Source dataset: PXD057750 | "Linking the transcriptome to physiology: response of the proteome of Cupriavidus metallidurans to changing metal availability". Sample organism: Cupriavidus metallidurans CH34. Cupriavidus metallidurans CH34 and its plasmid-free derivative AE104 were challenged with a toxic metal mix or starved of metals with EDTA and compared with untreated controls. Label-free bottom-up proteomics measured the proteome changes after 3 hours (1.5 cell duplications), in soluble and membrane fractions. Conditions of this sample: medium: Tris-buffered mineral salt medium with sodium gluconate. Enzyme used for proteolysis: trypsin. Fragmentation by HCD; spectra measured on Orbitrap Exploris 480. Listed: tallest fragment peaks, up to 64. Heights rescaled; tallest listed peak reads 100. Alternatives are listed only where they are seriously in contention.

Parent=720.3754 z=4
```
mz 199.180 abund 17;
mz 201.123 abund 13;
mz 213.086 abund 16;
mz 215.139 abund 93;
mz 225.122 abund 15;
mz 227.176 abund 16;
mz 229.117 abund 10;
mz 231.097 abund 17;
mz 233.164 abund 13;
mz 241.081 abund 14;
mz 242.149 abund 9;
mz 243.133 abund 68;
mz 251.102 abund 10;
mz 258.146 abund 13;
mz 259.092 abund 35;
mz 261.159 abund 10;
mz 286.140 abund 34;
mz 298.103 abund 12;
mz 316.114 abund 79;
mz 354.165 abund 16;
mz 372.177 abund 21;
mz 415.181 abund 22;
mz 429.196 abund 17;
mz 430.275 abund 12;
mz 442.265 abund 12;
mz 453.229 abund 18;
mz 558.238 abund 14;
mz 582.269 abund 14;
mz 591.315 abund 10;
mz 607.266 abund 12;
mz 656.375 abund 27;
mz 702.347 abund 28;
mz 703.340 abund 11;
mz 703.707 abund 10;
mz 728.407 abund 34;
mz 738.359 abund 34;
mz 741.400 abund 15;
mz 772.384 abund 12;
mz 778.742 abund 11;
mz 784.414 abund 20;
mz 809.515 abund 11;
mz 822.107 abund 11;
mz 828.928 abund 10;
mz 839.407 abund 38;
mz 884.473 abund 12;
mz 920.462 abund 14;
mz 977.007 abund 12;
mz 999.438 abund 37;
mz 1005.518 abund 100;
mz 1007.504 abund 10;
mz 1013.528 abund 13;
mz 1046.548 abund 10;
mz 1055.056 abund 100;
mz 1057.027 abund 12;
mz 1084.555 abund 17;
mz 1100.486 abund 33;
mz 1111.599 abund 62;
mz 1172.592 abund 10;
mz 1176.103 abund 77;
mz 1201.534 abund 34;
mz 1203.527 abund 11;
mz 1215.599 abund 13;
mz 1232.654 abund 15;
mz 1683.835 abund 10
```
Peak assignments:
y3 453.23
y4 582.27
y6 738.36
y7 839.41
y8 999.44
y9 1100.49
y10 1201.53
y14 1683.84
y15^2 920.46
y16^2 977.01
y17^2 1005.52
y18^2 1055.06
y18^3 703.71
y19^2 1111.60
y19^3 741.40
y20^2 1176.10
y20^3 784.41
y21^2 1232.65
y21^3 822.11
b3 286.14
b4 415.18
y18-NH3^2 1046.55
a3 258.15
TV internal 201.12
EI-CO internal 215.14
EI-H2O internal 225.12
VE internal 229.12
EE-CO internal 231.10
EE-H2O internal 241.08
EI internal 243.13
EE internal 259.09
GEE-H2O internal 298.10
GEE internal 316.11
EEI-H2O internal 354.17
EEI internal 372.18
GEEI internal 429.20
Best match: VGEEIEIVGIRPTVK(cam)TTC(cam)TGVEMFR
How sure: likely, 70%
Could also be: none
Neutral mass: 2877.472 Da